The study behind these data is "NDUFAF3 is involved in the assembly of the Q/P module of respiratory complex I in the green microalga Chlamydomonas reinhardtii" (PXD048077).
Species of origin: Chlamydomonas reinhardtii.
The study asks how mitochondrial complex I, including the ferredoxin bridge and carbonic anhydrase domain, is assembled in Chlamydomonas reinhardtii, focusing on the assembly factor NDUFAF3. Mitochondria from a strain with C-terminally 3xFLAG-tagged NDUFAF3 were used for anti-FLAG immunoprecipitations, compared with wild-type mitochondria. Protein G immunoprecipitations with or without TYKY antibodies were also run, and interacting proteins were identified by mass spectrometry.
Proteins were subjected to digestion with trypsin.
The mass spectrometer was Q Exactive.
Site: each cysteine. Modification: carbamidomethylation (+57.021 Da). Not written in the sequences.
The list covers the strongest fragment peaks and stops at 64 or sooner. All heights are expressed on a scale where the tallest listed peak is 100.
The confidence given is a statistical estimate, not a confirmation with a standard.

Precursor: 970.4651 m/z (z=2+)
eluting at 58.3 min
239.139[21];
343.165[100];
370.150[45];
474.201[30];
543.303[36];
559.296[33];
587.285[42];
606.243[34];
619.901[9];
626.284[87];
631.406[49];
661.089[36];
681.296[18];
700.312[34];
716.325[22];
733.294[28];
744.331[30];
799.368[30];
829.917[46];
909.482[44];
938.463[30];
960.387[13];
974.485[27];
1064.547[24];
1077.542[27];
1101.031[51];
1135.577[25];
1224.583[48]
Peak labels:
* 631.41 = y5
* 909.48 = y7
* 1224.58 = y10
* 799.37 = y13++
* 343.17 = b3
* 474.20 = b4
* 587.29 = b5
* 716.33 = b6
* 960.39 = b8
What it could be:
#1 DLNMIEDEAYDLVLMR (very likely)
Mods: none
Molecular formula: C83H134N20O29S2
Calculated monoisotopic mass: 1938.9067 Da
Error: +4.6 ppm
Bond coverage: 7 of 15
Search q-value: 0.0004
Order not fixed by the main ion series: D1-N3, D7-E8, Y10-D11, L12-R16